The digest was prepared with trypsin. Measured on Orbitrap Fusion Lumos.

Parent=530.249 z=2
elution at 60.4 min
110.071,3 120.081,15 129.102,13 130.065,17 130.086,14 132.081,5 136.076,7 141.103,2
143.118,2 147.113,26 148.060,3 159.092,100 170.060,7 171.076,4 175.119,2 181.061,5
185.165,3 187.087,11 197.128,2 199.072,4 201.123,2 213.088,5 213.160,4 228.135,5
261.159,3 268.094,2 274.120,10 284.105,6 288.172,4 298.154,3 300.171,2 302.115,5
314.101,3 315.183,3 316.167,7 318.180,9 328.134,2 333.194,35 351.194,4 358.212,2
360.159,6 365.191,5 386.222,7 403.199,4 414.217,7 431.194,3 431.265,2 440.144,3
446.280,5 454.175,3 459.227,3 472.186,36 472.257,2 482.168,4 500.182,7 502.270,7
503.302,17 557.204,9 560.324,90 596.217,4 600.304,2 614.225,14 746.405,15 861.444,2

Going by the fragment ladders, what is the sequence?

Given a precursor m/z of 530.249 and a charge of 2+, the neutral mass equals 1058.483 Da.

y ions read from the C-terminal end; the starting point is water plus a proton (19.018):
y1 147.113: +128.095 = K
y2 333.194: +186.081 = W
y3 446.280: +113.086 = L/I
y4 503.302: +57.022 = G
y5 560.324: +57.022 = G
y6 746.405: +186.081 = W
Spacing between the final y ion and MH+: 313.09 = residues not identified by this step

b ladder, starting at 1.007 for a proton, read from the N-terminus:
b(n) 199.072: +198.065 = residues not identified by this step
b(n) 314.101: +115.029 = D
b(n) 500.182: +186.081 = W
b(n) 557.204: +57.022 = G
b(n) 614.225: +57.021 = G
Remaining mass between the last b ion and MH+ - H2O: 427.26 = residues not identified by this step

Putting the steps together: [198.065 Da]DWGGLWK. This is not a full sequence. I and L are not distinguished.

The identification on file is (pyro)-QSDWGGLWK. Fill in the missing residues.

The gap of 198.065 is (pyro)-QS, calculated 198.064.
Whole peptide: calculated 1058.482 Da, measured 1058.483.

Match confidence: 0.99
Annotation:
mz,ion
147.113,y(1)
333.194,y(2)
446.280,y(3)
503.302,y(4)
560.324,y(5)
746.405,y(6)
199.072,b(2)
314.101,b(3)
500.182,b(4)
557.204,b(5)
614.225,b(6)
129.102,y(1)-H2O
130.086,y(1)-NH3
315.183,y(2)-H2O
316.167,y(2)-NH3
365.191,y(6)-NH3^2
181.061,b(2)-H2O
482.168,b(4)-H2O
596.217,b(6)-H2O
171.076,a(2)
472.186,a(4)
228.135,int. GGL
274.120,int. DW-CO
300.171,int. LW
302.115,int. DW
414.217,int. WGGL
159.092,imm(W)